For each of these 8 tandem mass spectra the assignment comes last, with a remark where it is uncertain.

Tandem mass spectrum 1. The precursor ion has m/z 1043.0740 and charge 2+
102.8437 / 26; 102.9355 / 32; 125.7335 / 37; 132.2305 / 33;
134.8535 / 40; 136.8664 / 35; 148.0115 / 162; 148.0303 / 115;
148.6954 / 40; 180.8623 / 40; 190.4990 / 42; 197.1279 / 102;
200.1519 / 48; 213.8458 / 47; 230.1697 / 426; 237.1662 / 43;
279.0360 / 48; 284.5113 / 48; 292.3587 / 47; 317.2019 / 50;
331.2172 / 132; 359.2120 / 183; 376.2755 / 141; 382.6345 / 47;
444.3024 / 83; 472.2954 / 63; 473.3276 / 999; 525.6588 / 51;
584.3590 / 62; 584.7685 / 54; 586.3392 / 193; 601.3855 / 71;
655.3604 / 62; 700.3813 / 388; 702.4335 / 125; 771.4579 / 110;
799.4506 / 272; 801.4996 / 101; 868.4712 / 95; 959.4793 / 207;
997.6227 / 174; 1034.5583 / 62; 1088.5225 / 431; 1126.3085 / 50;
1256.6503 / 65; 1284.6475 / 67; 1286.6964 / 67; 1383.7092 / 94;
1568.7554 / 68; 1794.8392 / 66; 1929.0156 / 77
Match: [+229.1629]-ELNNVC[+57.0215]EPVVTQPK[+229.1629] (almost certain, 99%)
Precursor error: -0.3 ppm | Organism: Mus musculus | Neutral mass: 2084.133 Da | Residues the ladder does not order: P8-V9
Peak assignments:
102.8437 / 26 unassigned; 102.9355 / 32 unassigned; 125.7335 / 37 unassigned; 132.2305 / 33 unassigned;
134.8535 / 40 unassigned; 136.8664 / 35 unassigned; 148.0115 / 162 unassigned; 148.0303 / 115 unassigned;
148.6954 / 40 unassigned; 180.8623 / 40 unassigned; 190.4990 / 42 unassigned; 197.1279 / 102 internal PV;
200.1519 / 48 unassigned; 213.8458 / 47 unassigned; 230.1697 / 426 cleaved tag; 237.1662 / 43 unassigned;
279.0360 / 48 unassigned; 284.5113 / 48 unassigned; 292.3587 / 47 unassigned; 317.2019 / 50 unassigned;
331.2172 / 132 a1; 359.2120 / 183 b1; 376.2755 / 141 y1; 382.6345 / 47 unassigned;
444.3024 / 83 a2; 472.2954 / 63 b2; 473.3276 / 999 y2; 525.6588 / 51 unassigned;
584.3590 / 62 y3-NH3; 584.7685 / 54 unassigned; 586.3392 / 193 b3; 601.3855 / 71 y3;
655.3604 / 62 unassigned; 700.3813 / 388 b4; 702.4335 / 125 y4; 771.4579 / 110 a5;
799.4506 / 272 b5; 801.4996 / 101 y5; 868.4712 / 95 unassigned; 959.4793 / 207 b6;
997.6227 / 174 y7; 1034.5583 / 62 p-NH3++; 1088.5225 / 431 b7; 1126.3085 / 50 unassigned;
1256.6503 / 65 a9; 1284.6475 / 67 b9; 1286.6964 / 67 y9; 1383.7092 / 94 b10;
1568.7554 / 68 unassigned; 1794.8392 / 66 unassigned; 1929.0156 / 77 unassigned

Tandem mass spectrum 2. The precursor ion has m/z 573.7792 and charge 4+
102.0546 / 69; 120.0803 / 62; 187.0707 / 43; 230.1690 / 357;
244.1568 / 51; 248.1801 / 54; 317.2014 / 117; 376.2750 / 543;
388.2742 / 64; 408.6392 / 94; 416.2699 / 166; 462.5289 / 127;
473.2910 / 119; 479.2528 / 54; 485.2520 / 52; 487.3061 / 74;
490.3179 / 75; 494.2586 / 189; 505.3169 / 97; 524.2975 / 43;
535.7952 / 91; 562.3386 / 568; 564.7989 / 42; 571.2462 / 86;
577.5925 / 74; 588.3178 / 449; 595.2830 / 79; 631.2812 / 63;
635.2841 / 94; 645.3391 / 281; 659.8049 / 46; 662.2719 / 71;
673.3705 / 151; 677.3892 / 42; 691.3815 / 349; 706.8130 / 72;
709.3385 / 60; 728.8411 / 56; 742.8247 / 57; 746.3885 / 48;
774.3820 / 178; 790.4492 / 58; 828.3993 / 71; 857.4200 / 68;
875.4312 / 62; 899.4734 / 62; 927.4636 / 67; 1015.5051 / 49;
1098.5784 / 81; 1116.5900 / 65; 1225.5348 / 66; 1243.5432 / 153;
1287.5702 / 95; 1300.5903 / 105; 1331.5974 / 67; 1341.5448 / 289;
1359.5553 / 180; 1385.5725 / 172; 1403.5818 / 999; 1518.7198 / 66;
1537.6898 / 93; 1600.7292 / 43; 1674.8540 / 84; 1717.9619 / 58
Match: [+229.1629]-SVGDGETVEFDVVEGEK[+229.1629] + a calcium ion in place of two protons (+37.947 Da) (site open) (highly likely, 90%)
Neutral mass: 2291.088 Da
Peak assignments:
102.0546 / 69 E immonium; 120.0803 / 62 F immonium; 187.0707 / 43 internal GE; 230.1690 / 357 cleaved tag;
244.1568 / 51 y2-H2O++; 248.1801 / 54 unassigned; 317.2014 / 117 b1; 376.2750 / 543 y1;
388.2742 / 64 a2; 408.6392 / 94 unassigned; 416.2699 / 166 b2; 462.5289 / 127 unassigned;
473.2910 / 119 b3; 479.2528 / 54 unassigned; 485.2520 / 52 unassigned; 487.3061 / 74 y2-H2O;
490.3179 / 75 unassigned; 494.2586 / 189 y7-NH3++; 505.3169 / 97 y2; 524.2975 / 43 unassigned;
535.7952 / 91 unassigned; 562.3386 / 568 y3; 564.7989 / 42 unassigned; 571.2462 / 86 unassigned;
577.5925 / 74 unassigned; 588.3178 / 449 b4; 595.2830 / 79 unassigned; 631.2812 / 63 unassigned;
635.2841 / 94 unassigned; 645.3391 / 281 b5; 659.8049 / 46 y9++; 662.2719 / 71 unassigned;
673.3705 / 151 y4-H2O; 677.3892 / 42 unassigned; 691.3815 / 349 y4; 706.8130 / 72 unassigned;
709.3385 / 60 y10++; 728.8411 / 56 unassigned; 742.8247 / 57 unassigned; 746.3885 / 48 a6;
774.3820 / 178 b6; 790.4492 / 58 y5; 828.3993 / 71 unassigned; 857.4200 / 68 b7-H2O;
875.4312 / 62 b7; 899.4734 / 62 unassigned; 927.4636 / 67 unassigned; 1015.5051 / 49 unassigned;
1098.5784 / 81 unassigned; 1116.5900 / 65 unassigned; 1225.5348 / 66 unassigned; 1243.5432 / 153 unassigned;
1287.5702 / 95 unassigned; 1300.5903 / 105 y9-H2O; 1331.5974 / 67 unassigned; 1341.5448 / 289 unassigned;
1359.5553 / 180 unassigned; 1385.5725 / 172 b11-H2O; 1403.5818 / 999 b11; 1518.7198 / 66 y11;
1537.6898 / 93 unassigned; 1600.7292 / 43 unassigned; 1674.8540 / 84 unassigned; 1717.9619 / 58 unassigned

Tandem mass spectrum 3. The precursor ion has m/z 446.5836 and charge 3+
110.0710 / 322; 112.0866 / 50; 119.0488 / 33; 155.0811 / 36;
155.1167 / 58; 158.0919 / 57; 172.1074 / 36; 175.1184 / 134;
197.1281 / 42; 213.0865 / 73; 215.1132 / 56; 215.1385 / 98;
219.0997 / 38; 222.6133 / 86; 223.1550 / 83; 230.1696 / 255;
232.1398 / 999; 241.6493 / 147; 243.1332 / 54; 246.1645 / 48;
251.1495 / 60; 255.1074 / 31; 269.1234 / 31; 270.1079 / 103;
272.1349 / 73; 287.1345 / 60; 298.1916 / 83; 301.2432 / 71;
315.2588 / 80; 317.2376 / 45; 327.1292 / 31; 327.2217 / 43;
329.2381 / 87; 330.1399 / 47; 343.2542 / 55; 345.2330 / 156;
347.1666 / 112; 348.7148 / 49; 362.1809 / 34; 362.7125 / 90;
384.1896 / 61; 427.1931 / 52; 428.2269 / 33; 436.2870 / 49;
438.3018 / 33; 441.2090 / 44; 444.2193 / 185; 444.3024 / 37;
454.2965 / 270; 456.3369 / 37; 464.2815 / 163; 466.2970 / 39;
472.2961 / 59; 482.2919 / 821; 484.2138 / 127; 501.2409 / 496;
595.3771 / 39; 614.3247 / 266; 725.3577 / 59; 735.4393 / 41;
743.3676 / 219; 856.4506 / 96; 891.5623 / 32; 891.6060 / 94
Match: [+229.1629]-VH[+15.9949]IEIGPDGR (more likely than not, 70%)
Neutral mass: 1336.729 Da
Peak assignments:
110.0710 / 322 H immonium; 112.0866 / 50 R-NH3 immonium; 119.0488 / 33 unassigned; 155.0811 / 36 internal GP;
155.1167 / 58 unassigned; 158.0919 / 57 y1-NH3; 172.1074 / 36 unassigned; 175.1184 / 134 y1;
197.1281 / 42 unassigned; 213.0865 / 73 internal PD; 215.1132 / 56 y2-NH3; 215.1385 / 98 internal IE-CO;
219.0997 / 38 unassigned; 222.6133 / 86 y4++; 223.1550 / 83 unassigned; 230.1696 / 255 cleaved tag;
232.1398 / 999 y2; 241.6493 / 147 b2++; 243.1332 / 54 internal IE; 246.1645 / 48 unassigned;
251.1495 / 60 unassigned; 255.1074 / 31 unassigned; 269.1234 / 31 unassigned; 270.1079 / 103 internal GPD;
272.1349 / 73 unassigned; 287.1345 / 60 unassigned; 298.1916 / 83 b3++; 301.2432 / 71 a1;
315.2588 / 80 unassigned; 317.2376 / 45 unassigned; 327.1292 / 31 internal GPDG; 327.2217 / 43 unassigned;
329.2381 / 87 b1; 330.1399 / 47 y3-NH3; 343.2542 / 55 unassigned; 345.2330 / 156 unassigned;
347.1666 / 112 y3; 348.7148 / 49 unassigned; 362.1809 / 34 unassigned; 362.7125 / 90 b4++;
384.1896 / 61 unassigned; 427.1931 / 52 y4-NH3; 428.2269 / 33 unassigned; 436.2870 / 49 unassigned;
438.3018 / 33 unassigned; 441.2090 / 44 unassigned; 444.2193 / 185 y4; 444.3024 / 37 unassigned;
454.2965 / 270 a2; 456.3369 / 37 unassigned; 464.2815 / 163 b2-H2O; 466.2970 / 39 unassigned;
472.2961 / 59 unassigned; 482.2919 / 821 b2; 484.2138 / 127 y5-NH3; 501.2409 / 496 y5;
595.3771 / 39 b3; 614.3247 / 266 y6; 725.3577 / 59 y7-H2O; 735.4393 / 41 unassigned;
743.3676 / 219 y7; 856.4506 / 96 y8; 891.5623 / 32 unassigned; 891.6060 / 94 unassigned

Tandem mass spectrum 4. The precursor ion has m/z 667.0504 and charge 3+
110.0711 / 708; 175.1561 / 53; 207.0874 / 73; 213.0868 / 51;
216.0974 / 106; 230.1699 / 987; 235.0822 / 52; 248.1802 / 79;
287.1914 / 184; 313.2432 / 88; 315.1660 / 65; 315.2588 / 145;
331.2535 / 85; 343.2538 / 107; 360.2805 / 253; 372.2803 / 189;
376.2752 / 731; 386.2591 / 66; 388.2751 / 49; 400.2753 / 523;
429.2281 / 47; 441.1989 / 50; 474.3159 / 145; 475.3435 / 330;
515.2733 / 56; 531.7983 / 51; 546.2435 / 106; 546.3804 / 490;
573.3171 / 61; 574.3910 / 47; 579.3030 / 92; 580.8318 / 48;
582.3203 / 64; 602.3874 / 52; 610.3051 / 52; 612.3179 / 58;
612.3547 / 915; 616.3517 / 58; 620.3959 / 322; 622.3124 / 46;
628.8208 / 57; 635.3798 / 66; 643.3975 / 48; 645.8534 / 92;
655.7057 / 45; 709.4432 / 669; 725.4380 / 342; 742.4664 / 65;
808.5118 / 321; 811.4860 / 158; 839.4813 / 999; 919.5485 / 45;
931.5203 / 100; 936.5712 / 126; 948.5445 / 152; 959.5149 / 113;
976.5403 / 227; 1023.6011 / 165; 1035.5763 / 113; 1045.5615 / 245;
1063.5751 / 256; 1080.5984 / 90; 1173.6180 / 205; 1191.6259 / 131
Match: [+229.1629]-GLPDLNHSQVYAVK[+229.1629] (almost certain, 99%)
Precursor error: -0.5 ppm | Organism: Mus musculus | Neutral mass: 1998.129 Da | Residues the ladder does not order: P3-D4
Peak assignments:
110.0711 / 708 H immonium; 175.1561 / 53 unassigned; 207.0874 / 73 unassigned; 213.0868 / 51 internal PD;
216.0974 / 106 internal SQ; 230.1699 / 987 cleaved tag; 235.0822 / 52 unassigned; 248.1802 / 79 unassigned;
287.1914 / 184 b1; 313.2432 / 88 unassigned; 315.1660 / 65 internal SQV; 315.2588 / 145 unassigned;
331.2535 / 85 unassigned; 343.2538 / 107 unassigned; 360.2805 / 253 unassigned; 372.2803 / 189 a2;
376.2752 / 731 y1; 386.2591 / 66 unassigned; 388.2751 / 49 unassigned; 400.2753 / 523 b2;
429.2281 / 47 unassigned; 441.1989 / 50 unassigned; 474.3159 / 145 unassigned; 475.3435 / 330 y2;
515.2733 / 56 unassigned; 531.7983 / 51 unassigned; 546.2435 / 106 unassigned; 546.3804 / 490 y3;
573.3171 / 61 unassigned; 574.3910 / 47 unassigned; 579.3030 / 92 unassigned; 580.8318 / 48 y8++;
582.3203 / 64 unassigned; 602.3874 / 52 unassigned; 610.3051 / 52 unassigned; 612.3179 / 58 unassigned;
612.3547 / 915 b4; 616.3517 / 58 unassigned; 620.3959 / 322 unassigned; 622.3124 / 46 unassigned;
628.8208 / 57 unassigned; 635.3798 / 66 unassigned; 643.3975 / 48 unassigned; 645.8534 / 92 b10++;
655.7057 / 45 unassigned; 709.4432 / 669 y4; 725.4380 / 342 b5; 742.4664 / 65 unassigned;
808.5118 / 321 y5; 811.4860 / 158 a6; 839.4813 / 999 b6; 919.5485 / 45 y6-NH3;
931.5203 / 100 unassigned; 936.5712 / 126 y6; 948.5445 / 152 a7; 959.5149 / 113 b7-NH3;
976.5403 / 227 b7; 1023.6011 / 165 y7; 1035.5763 / 113 a8; 1045.5615 / 245 b8-H2O;
1063.5751 / 256 b8; 1080.5984 / 90 unassigned; 1173.6180 / 205 b9-H2O; 1191.6259 / 131 b9

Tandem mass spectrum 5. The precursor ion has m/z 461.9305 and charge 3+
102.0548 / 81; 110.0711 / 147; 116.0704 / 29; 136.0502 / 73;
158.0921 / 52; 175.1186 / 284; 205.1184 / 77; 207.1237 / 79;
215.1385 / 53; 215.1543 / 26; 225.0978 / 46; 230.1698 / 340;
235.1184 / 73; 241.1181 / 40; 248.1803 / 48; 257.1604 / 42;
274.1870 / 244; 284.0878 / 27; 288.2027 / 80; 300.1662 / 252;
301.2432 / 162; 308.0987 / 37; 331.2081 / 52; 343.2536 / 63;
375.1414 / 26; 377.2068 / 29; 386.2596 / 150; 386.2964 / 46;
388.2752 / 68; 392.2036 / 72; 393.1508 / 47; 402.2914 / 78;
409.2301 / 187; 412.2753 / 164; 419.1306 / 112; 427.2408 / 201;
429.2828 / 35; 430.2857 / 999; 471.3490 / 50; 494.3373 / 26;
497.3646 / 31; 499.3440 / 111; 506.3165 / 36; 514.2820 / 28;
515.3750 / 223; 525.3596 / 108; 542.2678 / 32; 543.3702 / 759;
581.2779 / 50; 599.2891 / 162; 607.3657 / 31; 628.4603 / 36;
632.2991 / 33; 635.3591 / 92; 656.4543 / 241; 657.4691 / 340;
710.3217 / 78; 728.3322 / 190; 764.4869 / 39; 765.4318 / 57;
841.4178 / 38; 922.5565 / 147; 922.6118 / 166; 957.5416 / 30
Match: [+229.1629]-VTLLEGDH[+15.9949]VR (highly likely, 90%)
Precursor error: -1.7 ppm | Organism: Mus musculus | Neutral mass: 1382.770 Da | Residues the ladder does not order: V1-T2
Peak assignments:
102.0548 / 81 E immonium; 110.0711 / 147 H immonium; 116.0704 / 29 unassigned; 136.0502 / 73 unassigned;
158.0921 / 52 y1-NH3; 175.1186 / 284 y1; 205.1184 / 77 unassigned; 207.1237 / 79 unassigned;
215.1385 / 53 internal TL; 215.1543 / 26 unassigned; 225.0978 / 46 unassigned; 230.1698 / 340 cleaved tag;
235.1184 / 73 unassigned; 241.1181 / 40 unassigned; 248.1803 / 48 unassigned; 257.1604 / 42 y2-NH3;
274.1870 / 244 y2; 284.0878 / 27 unassigned; 288.2027 / 80 unassigned; 300.1662 / 252 unassigned;
301.2432 / 162 a1; 308.0987 / 37 unassigned; 331.2081 / 52 unassigned; 343.2536 / 63 unassigned;
375.1414 / 26 unassigned; 377.2068 / 29 unassigned; 386.2596 / 150 unassigned; 386.2964 / 46 unassigned;
388.2752 / 68 unassigned; 392.2036 / 72 unassigned; 393.1508 / 47 unassigned; 402.2914 / 78 a2;
409.2301 / 187 y3-H2O; 412.2753 / 164 b2-H2O; 419.1306 / 112 unassigned; 427.2408 / 201 y3;
429.2828 / 35 unassigned; 430.2857 / 999 b2; 471.3490 / 50 unassigned; 494.3373 / 26 unassigned;
497.3646 / 31 unassigned; 499.3440 / 111 unassigned; 506.3165 / 36 unassigned; 514.2820 / 28 unassigned;
515.3750 / 223 a3; 525.3596 / 108 b3-H2O; 542.2678 / 32 y4; 543.3702 / 759 b3;
581.2779 / 50 y5-H2O; 599.2891 / 162 y5; 607.3657 / 31 unassigned; 628.4603 / 36 a4;
632.2991 / 33 unassigned; 635.3591 / 92 unassigned; 656.4543 / 241 b4; 657.4691 / 340 unassigned;
710.3217 / 78 y6-H2O; 728.3322 / 190 y6; 764.4869 / 39 unassigned; 765.4318 / 57 unassigned;
841.4178 / 38 y7; 922.5565 / 147 unassigned; 922.6118 / 166 unassigned; 957.5416 / 30 b7

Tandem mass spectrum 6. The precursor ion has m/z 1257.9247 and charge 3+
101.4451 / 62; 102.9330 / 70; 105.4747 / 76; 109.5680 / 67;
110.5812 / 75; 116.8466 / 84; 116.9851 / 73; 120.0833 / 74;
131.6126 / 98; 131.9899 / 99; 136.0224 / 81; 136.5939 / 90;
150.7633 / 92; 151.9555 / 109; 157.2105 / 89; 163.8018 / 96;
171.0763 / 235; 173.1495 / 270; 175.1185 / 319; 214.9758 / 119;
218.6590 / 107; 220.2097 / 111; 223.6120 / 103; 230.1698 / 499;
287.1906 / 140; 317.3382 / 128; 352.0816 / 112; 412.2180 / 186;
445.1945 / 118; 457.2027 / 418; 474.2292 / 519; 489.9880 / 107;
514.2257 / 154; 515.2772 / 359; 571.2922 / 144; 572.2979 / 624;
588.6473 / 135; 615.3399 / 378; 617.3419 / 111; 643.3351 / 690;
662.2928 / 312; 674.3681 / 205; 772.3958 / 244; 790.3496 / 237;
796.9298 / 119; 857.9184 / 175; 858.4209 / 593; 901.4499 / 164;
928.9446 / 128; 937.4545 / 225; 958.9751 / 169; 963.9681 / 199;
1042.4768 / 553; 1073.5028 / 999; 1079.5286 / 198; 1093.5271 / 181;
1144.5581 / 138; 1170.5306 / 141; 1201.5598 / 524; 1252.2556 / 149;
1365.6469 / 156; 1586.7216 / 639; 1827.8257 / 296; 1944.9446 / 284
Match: unknown
Neutral mass: 3770.752 Da

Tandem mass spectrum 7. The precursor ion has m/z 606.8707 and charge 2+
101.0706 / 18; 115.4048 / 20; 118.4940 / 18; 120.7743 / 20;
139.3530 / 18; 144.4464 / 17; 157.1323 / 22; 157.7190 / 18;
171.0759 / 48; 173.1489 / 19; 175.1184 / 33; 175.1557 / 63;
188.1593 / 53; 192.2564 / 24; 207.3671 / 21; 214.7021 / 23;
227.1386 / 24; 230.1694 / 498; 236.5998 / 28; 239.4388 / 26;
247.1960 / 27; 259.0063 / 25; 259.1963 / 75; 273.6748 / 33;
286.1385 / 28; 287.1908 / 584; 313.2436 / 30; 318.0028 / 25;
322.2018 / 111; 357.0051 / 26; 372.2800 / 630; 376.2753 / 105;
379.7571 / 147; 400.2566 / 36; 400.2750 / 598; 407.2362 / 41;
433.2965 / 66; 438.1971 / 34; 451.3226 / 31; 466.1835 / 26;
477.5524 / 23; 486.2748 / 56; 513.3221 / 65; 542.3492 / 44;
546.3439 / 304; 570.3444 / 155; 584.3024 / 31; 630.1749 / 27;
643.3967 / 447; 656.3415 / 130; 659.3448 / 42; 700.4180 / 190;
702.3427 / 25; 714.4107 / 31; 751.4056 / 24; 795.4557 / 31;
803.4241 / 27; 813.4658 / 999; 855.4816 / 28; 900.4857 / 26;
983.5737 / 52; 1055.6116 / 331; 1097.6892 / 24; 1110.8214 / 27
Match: [+229.1629]-GLP[+15.9949]GPP[+15.9949]GK[+229.1629] (more likely than not, 75%)
Neutral mass: 1211.727 Da
Peak assignments:
101.0706 / 18 unassigned; 115.4048 / 20 unassigned; 118.4940 / 18 unassigned; 120.7743 / 20 unassigned;
139.3530 / 18 unassigned; 144.4464 / 17 unassigned; 157.1323 / 22 unassigned; 157.7190 / 18 unassigned;
171.0759 / 48 internal P[+15.9949]G; 173.1489 / 19 unassigned; 175.1184 / 33 unassigned; 175.1557 / 63 unassigned;
188.1593 / 53 unassigned; 192.2564 / 24 unassigned; 207.3671 / 21 unassigned; 214.7021 / 23 unassigned;
227.1386 / 24 internal LP[+15.9949]; 230.1694 / 498 cleaved tag; 236.5998 / 28 unassigned; 239.4388 / 26 unassigned;
247.1960 / 27 unassigned; 259.0063 / 25 unassigned; 259.1963 / 75 a1; 273.6748 / 33 unassigned;
286.1385 / 28 unassigned; 287.1908 / 584 b1; 313.2436 / 30 unassigned; 318.0028 / 25 unassigned;
322.2018 / 111 y4++; 357.0051 / 26 unassigned; 372.2800 / 630 a2; 376.2753 / 105 y1;
379.7571 / 147 unassigned; 400.2566 / 36 unassigned; 400.2750 / 598 b2; 407.2362 / 41 y6++;
433.2965 / 66 y2; 438.1971 / 34 internal P[+15.9949]GPP[+15.9949]G; 451.3226 / 31 unassigned; 466.1835 / 26 unassigned;
477.5524 / 23 unassigned; 486.2748 / 56 unassigned; 513.3221 / 65 b3; 542.3492 / 44 a4;
546.3439 / 304 y3; 570.3444 / 155 b4; 584.3024 / 31 unassigned; 630.1749 / 27 unassigned;
643.3967 / 447 y4; 656.3415 / 130 unassigned; 659.3448 / 42 unassigned; 700.4180 / 190 y5;
702.3427 / 25 unassigned; 714.4107 / 31 unassigned; 751.4056 / 24 unassigned; 795.4557 / 31 unassigned;
803.4241 / 27 unassigned; 813.4658 / 999 y6; 855.4816 / 28 unassigned; 900.4857 / 26 unassigned;
983.5737 / 52 unassigned; 1055.6116 / 331 unassigned; 1097.6892 / 24 unassigned; 1110.8214 / 27 unassigned

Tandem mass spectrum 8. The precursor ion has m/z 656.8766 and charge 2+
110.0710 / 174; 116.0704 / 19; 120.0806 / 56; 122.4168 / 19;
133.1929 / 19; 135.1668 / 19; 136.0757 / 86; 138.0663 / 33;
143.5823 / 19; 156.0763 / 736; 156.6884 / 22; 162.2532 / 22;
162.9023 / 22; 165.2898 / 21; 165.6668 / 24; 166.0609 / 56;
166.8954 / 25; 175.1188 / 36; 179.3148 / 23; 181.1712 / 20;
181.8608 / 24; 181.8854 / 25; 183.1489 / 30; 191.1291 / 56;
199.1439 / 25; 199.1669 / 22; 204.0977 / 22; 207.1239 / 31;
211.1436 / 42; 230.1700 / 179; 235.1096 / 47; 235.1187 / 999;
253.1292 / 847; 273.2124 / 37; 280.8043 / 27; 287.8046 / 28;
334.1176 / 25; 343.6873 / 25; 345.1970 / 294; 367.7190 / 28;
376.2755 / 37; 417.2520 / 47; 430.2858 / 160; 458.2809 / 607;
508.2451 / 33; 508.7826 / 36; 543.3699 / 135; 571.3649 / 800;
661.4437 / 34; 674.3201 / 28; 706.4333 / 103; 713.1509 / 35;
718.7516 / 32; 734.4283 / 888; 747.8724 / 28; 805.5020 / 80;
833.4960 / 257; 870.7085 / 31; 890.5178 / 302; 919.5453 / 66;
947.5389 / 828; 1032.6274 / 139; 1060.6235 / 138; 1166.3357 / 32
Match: [+229.1629]-DLIYVGGLPH (almost certain, 99%)
Precursor error: -0.3 ppm | Organism: Mus musculus | Neutral mass: 1311.739 Da | Residues the ladder does not order: none
Peak assignments:
110.0710 / 174 H immonium; 116.0704 / 19 unassigned; 120.0806 / 56 unassigned; 122.4168 / 19 unassigned;
133.1929 / 19 unassigned; 135.1668 / 19 unassigned; 136.0757 / 86 Y immonium; 138.0663 / 33 y1-H2O;
143.5823 / 19 unassigned; 156.0763 / 736 y1; 156.6884 / 22 unassigned; 162.2532 / 22 unassigned;
162.9023 / 22 unassigned; 165.2898 / 21 unassigned; 165.6668 / 24 unassigned; 166.0609 / 56 unassigned;
166.8954 / 25 unassigned; 175.1188 / 36 unassigned; 179.3148 / 23 unassigned; 181.1712 / 20 unassigned;
181.8608 / 24 unassigned; 181.8854 / 25 unassigned; 183.1489 / 30 internal LP-CO; 191.1291 / 56 unassigned;
199.1439 / 25 unassigned; 199.1669 / 22 unassigned; 204.0977 / 22 unassigned; 207.1239 / 31 unassigned;
211.1436 / 42 internal LP; 230.1700 / 179 cleaved tag; 235.1096 / 47 unassigned; 235.1187 / 999 y2-H2O;
253.1292 / 847 y2; 273.2124 / 37 unassigned; 280.8043 / 27 unassigned; 287.8046 / 28 unassigned;
334.1176 / 25 unassigned; 343.6873 / 25 unassigned; 345.1970 / 294 b1; 367.7190 / 28 unassigned;
376.2755 / 37 unassigned; 417.2520 / 47 unassigned; 430.2858 / 160 a2; 458.2809 / 607 b2;
508.2451 / 33 unassigned; 508.7826 / 36 unassigned; 543.3699 / 135 a3; 571.3649 / 800 b3;
661.4437 / 34 unassigned; 674.3201 / 28 unassigned; 706.4333 / 103 a4; 713.1509 / 35 unassigned;
718.7516 / 32 unassigned; 734.4283 / 888 b4; 747.8724 / 28 unassigned; 805.5020 / 80 a5;
833.4960 / 257 b5; 870.7085 / 31 unassigned; 890.5178 / 302 b6; 919.5453 / 66 a7;
947.5389 / 828 b7; 1032.6274 / 139 a8; 1060.6235 / 138 b8; 1166.3357 / 32 unassigned

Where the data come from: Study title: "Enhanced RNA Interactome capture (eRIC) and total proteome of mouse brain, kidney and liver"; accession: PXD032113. Origin (species): Mus musculus. The peptides come from proteins digested with trypsin. The instrument in this experiment was Orbitrap Fusion Lumos.